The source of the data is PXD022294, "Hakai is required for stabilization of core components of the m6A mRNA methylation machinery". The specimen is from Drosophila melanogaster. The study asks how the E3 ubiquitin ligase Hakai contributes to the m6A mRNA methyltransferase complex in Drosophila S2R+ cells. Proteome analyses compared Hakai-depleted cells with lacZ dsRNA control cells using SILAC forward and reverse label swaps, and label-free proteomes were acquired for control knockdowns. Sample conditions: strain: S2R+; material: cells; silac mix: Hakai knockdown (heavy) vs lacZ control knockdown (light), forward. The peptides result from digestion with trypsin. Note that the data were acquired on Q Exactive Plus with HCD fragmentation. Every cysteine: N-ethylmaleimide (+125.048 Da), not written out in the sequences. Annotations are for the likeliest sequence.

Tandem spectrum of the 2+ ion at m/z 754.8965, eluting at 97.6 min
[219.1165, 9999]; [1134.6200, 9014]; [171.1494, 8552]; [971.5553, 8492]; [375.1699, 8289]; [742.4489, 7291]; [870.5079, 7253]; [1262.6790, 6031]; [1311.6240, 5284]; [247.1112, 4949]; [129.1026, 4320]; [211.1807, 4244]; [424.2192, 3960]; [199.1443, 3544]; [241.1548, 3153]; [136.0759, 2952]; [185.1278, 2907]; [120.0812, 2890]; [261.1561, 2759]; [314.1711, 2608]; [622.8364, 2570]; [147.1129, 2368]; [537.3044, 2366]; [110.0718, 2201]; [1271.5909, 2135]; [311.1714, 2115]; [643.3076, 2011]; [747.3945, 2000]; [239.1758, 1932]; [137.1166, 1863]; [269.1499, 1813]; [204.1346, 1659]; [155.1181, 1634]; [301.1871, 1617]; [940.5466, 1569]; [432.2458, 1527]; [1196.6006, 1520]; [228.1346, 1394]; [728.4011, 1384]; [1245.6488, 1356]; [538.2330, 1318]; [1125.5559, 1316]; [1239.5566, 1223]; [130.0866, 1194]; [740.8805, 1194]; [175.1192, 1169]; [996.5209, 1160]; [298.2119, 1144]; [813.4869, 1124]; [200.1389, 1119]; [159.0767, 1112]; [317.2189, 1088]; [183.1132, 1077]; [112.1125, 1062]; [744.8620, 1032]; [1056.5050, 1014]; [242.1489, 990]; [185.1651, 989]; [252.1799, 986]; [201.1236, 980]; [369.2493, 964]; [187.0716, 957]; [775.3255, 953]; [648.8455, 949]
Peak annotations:
185.1278	y1 +R[+10.0083]
298.2119	y2 +L
369.2493	y3 +A
742.4489	y6 +PYL
813.4869	y7 +A
870.5079	y8 +G
971.5553	y9 +T
1134.6200	y10 +Y
1262.6790	y11 +Q
247.1112	b2 +M[+15.9949]V
375.1699	b3 +Q
538.2330	b4 +Y
1245.6488	y11-NH3
622.8364	y11-H2O(2+)
183.1132	b2-CH4SO
311.1714	b3-CH4SO
219.1165	a2
159.0767	internal TG
200.1389	internal VQ-CO
228.1346	internal VQ
136.0759	Imm-Y
Candidates, best first:
1. M[+15.9949]VQYTGAPYLALR[+10.0083] (0.99)
PTMs: oxidation on M1 and a heavy SILAC label on R13 | Theoretical neutral mass: 1507.7733 Da | Precursor mass error: +3.4 ppm | Bond coverage: 9 of 12 | Organism: Drosophila melanogaster